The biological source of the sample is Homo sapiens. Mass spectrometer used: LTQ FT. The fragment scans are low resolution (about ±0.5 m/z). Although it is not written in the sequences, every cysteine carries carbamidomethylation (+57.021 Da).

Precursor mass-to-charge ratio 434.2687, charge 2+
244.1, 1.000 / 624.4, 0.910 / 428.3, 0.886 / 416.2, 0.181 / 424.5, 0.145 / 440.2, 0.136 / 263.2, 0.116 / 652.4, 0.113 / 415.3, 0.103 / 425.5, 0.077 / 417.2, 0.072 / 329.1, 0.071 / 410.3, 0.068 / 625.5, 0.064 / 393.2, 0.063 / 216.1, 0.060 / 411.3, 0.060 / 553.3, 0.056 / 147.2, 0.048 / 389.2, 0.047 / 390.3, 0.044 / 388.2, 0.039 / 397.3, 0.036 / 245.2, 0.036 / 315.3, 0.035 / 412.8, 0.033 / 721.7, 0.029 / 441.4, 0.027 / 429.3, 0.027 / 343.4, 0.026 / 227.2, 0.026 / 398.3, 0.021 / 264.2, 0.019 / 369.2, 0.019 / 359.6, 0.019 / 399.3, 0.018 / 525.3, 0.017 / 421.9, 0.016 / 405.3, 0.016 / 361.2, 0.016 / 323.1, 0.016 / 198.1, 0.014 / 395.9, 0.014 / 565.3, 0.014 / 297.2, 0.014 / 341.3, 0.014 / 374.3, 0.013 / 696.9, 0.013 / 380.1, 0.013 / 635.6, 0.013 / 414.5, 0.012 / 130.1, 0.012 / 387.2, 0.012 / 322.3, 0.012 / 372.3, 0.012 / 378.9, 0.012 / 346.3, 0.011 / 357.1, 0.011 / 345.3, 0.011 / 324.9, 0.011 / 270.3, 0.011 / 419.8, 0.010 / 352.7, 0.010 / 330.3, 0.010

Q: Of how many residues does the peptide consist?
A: Residue count: 8.

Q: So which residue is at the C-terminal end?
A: K, lysine.

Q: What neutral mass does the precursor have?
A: 866.523 Da, where the mass equals 2 times (m/z − 1.00728).

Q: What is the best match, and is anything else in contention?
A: K[+15.9949]VP[+15.9949]APVPK (prob. 98%)

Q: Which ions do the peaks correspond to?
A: y1 +K 147.2, y4 +PVP 440.2, y6 +P[+15.9949]A 624.4, b4 428.3, b5^2 +P 263.2, b4-18 410.3, a2 216.1, y2 or b2 244.1, b4+i 429.3, y4+i 441.4, y6+i 625.5